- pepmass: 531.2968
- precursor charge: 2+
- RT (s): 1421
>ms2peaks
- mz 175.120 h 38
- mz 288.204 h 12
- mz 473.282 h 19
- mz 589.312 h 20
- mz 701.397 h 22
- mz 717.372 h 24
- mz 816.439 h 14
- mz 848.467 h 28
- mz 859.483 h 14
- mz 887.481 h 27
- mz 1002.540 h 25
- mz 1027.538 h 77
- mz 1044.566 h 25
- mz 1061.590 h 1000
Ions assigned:
175.120 → y1
473.282 → y4
589.312 → b4
701.397 → y6
717.372 → b5
816.439 → b6
848.467 → y7
859.483 → a7
887.481 → b7
1061.590 → prec
Candidates, best first:
1. [Carbamidomethyl]-RFVEQVAR (prob. 35%)

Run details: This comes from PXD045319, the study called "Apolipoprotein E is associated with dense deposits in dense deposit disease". The sample derives from Homo sapiens. Conditions of this sample: material: laser-microdissected glomeruli (FFPE kidney biopsy); clinical group: dense deposit disease. Proteolysis: trypsin.